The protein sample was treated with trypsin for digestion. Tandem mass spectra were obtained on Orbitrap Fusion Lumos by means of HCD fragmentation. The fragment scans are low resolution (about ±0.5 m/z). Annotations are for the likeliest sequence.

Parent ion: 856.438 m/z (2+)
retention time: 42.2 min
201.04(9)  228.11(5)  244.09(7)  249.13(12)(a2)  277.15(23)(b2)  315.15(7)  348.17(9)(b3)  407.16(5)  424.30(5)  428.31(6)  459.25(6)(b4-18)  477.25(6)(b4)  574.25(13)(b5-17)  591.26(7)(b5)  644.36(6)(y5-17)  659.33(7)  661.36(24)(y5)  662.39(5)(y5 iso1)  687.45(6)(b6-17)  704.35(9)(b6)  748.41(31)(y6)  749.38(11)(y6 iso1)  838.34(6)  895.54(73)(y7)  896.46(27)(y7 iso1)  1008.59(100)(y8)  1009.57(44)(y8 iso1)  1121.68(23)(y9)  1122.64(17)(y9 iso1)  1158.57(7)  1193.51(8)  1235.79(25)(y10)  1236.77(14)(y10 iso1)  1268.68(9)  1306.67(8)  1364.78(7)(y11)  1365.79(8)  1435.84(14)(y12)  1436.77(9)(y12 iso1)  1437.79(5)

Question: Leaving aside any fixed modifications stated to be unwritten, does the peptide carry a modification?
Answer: Nope.

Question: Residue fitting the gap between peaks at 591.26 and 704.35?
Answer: The gap amounts to 113.09; the matching residue is leucine or isoleucine (L/I) at residue mass 113.08.

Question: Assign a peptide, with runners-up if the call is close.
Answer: FEAENIIFSPEFLR (0.99)

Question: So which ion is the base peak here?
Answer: The peak at m/z 1008.59 is y8: the last 8 residues (IFSPEFLR), charge 1+.

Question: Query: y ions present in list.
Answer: y5, y6, y7, y8, y9, y10, y11 and y12.

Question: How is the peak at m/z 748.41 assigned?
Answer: Ion y6 is the peak at m/z 748.41: the last 6 residues (SPEFLR), charge 1+.

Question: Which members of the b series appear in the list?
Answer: b2, b3, b4, b5 and b6.